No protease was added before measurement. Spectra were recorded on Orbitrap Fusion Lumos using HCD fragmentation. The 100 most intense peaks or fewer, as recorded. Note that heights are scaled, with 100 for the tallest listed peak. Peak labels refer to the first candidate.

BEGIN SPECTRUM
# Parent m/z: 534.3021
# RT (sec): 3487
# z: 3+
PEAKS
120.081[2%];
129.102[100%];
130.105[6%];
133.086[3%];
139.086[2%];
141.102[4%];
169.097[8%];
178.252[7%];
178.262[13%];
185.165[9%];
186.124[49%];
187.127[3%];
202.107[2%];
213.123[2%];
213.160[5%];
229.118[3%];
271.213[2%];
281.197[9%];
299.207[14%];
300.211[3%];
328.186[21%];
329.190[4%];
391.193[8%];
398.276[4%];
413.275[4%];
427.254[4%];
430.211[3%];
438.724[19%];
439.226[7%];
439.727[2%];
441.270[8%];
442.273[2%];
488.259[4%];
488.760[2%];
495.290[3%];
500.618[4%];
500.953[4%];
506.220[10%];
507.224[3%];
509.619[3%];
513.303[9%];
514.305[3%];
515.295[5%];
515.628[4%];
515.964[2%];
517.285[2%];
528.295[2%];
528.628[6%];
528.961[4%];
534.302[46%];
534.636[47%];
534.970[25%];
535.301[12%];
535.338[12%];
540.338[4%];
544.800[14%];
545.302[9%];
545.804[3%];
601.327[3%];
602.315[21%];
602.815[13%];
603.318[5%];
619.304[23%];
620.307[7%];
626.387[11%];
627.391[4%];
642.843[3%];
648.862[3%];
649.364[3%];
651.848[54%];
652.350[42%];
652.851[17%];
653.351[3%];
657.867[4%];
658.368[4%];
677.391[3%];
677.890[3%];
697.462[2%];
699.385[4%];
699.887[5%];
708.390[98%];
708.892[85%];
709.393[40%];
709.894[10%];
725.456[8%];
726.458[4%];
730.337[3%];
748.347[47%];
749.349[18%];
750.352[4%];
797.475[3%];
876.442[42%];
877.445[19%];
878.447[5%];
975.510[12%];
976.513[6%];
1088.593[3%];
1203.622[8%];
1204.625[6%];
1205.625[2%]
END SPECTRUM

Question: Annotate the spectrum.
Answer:
391.19: y3+
506.22: y4+
619.30: y5+
748.35: y6+
876.44: y7+
438.72: y7++
975.51: y8+
488.26: y8++
1088.59: y9+
544.80: y9++
1203.62: y10+
602.32: y10++
651.85: y11++
708.39: y12++
515.30: y13+++
186.12: b2+
299.21: b3+
398.28: b4+
513.30: b5+
626.39: b6+
725.46: b7+
730.34: y6-H2O+
430.21: y7-NH3++
642.84: y11-H2O++
699.39: y12-H2O++
169.10: b2-NH3+
281.20: b3-H2O+
141.10: b3-H2O++
495.29: b5-H2O+
271.21: a3+
697.46: a7+
528.30: precursor-H2O+++
528.63: precursor-NH3+++
534.30: precursor+++
185.17: internal IV-CO
213.16: internal IV
229.12: internal DL
328.19: internal IVD
427.25: internal VDLV
441.27: internal IVDL
187.13: b2+ isotope
300.21: b3+ isotope
329.19: internal IVD isotope
439.23: y7++ isotope
439.73: y7++ 2nd isotope
442.27: internal IVDL isotope
488.76: y8++ isotope
507.22: y4+ isotope
514.31: b5+ isotope
515.63: y13+++ isotope
515.96: y13+++ 2nd isotope
528.96: precursor-NH3+++ isotope
534.64: precursor+++ isotope
534.97: precursor+++ 2nd isotope
535.30: precursor+++ 3rd isotope
545.30: y9++ isotope
545.80: y9++ 2nd isotope
602.82: y10++ isotope
603.32: y10++ 2nd isotope
620.31: y5+ isotope
627.39: b6+ isotope
652.35: y11++ isotope
652.85: y11++ 2nd isotope
653.35: y11++ 3rd isotope
699.89: y12-H2O++ isotope
708.89: y12++ isotope
709.39: y12++ 2nd isotope
709.89: y12++ 3rd isotope
726.46: b7+ isotope
749.35: y6+ isotope
750.35: y6+ 2nd isotope
877.45: y7+ isotope
878.45: y7+ 2nd isotope
976.51: y8+ isotope
1204.63: y10+ isotope
1205.63: y10+ 2nd isotope

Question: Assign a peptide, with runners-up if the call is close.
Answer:
- GKIVDLVKELDRDT, very strong